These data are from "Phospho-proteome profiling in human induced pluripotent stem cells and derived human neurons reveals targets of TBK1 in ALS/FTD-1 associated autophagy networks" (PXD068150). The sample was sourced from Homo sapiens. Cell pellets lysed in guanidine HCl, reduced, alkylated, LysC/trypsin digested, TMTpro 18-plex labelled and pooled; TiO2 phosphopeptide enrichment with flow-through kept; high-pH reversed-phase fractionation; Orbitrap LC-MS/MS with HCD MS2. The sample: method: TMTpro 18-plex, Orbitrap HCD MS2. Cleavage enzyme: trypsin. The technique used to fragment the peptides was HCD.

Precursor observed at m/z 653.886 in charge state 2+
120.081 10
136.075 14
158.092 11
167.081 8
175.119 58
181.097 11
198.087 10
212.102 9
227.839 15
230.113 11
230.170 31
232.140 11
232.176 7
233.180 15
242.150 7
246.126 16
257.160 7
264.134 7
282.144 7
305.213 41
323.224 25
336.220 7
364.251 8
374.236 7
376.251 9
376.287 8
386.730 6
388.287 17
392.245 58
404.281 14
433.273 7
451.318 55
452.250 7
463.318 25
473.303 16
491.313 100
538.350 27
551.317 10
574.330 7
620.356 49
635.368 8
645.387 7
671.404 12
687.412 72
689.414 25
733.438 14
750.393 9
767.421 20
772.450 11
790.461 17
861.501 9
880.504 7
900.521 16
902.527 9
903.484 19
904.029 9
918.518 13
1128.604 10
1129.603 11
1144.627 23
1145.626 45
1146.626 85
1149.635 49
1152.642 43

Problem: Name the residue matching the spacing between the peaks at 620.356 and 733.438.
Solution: gap=113.082; residue=leucine or isoleucine (L/I); residue mass=113.084

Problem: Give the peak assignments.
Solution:
ion	m/z
y1	175.119
y5	574.330
y6	687.412
y8	903.484
y8^2	452.250
b1	404.281
b3	620.356
b4	733.438
b5	861.501
y1-NH3	158.092
y2-NH3	257.160
a1	376.287
whole tag	305.213

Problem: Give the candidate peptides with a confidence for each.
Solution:
* [+304.2071]-VTDIQTAVR (98%)

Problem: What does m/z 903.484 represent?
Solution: Peak m/z 903.484 -> y8: the last 8 residues (TDIQTAVR), charge 1+.